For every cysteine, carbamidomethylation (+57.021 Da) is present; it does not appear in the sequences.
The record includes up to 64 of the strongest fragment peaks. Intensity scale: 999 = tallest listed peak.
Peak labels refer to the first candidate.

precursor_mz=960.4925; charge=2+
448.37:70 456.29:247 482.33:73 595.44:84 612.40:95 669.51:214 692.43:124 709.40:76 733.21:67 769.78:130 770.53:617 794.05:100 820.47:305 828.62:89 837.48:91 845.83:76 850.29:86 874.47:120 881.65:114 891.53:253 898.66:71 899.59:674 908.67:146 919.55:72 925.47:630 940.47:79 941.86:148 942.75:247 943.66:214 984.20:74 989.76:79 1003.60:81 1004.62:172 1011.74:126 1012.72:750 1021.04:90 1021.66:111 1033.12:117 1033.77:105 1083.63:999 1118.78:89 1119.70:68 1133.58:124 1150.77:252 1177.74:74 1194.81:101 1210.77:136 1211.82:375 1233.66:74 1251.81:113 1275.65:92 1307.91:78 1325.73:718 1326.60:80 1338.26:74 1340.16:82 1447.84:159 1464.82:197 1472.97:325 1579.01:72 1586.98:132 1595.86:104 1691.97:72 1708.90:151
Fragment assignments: 456.29 -> y4 | 612.40 -> y6 +GV | 669.51 -> y7 +G | 770.53 -> y8 +T | 899.59 -> y9 +E | 1012.72 -> y10 +L | 1083.63 -> y11 +A | 1211.82 -> y12 +Q | 1325.73 -> y13 +N | 1472.97 -> y14 +F | 1586.98 -> y15 +N | 794.05 -> y15++ | 448.37 -> b4 | 595.44 -> b5 +F | 709.40 -> b6 +N | 837.48 -> b7 +Q | 908.67 -> b8 +A | 1021.66 -> b9 +L | 1150.77 -> b10 +E | 1251.81 -> b11 +T | 1464.82 -> b14 +GGV | 1595.86 -> b15 +M | 1708.90 -> b16 +L | 881.65 -> y9-H2O | 1194.81 -> y12-NH3 | 1307.91 -> y13-H2O | 692.43 -> b6-NH3 | 820.47 -> b7-NH3 | 891.53 -> b8-NH3 | 1003.60 -> b9-H2O | 1004.62 -> b9-NH3 | 1133.58 -> b10-NH3 | 1233.66 -> b11-H2O | 1447.84 -> b14-NH3 | 1579.01 -> b15-NH3 | 1691.97 -> b16-NH3 | 1326.60 -> y13 iso1
What it could be:
1. YGINFNQALETGGVMLGK(+8)	secure
Modified residues: a heavy SILAC label on K18
Molecular formula: C79[13C]6H134N20[15N]2O26S
Monoisotopic mass: 1918.9702 Da
Precursor mass error: +0.1 ppm
Bond coverage: 13 of 17
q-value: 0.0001
Protein match: UPF0312 protein SAV2687 (SAV2687, Q99QV4)
Position in protein: 140-157
Precursor neutral mass: 1918.970 Da
Order not shown by the fragments: Y1-I3, G13-V14, G17-K18

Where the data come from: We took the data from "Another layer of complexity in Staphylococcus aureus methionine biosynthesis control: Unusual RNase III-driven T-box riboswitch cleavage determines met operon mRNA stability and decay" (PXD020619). The biological material was derived from Staphylococcus aureus subsp. aureus str. Newman. Proteins were subjected to digestion with trypsin. Fragment ions were generated by CID. Low-resolution MS/MS; allow 0.5 m/z on fragment masses.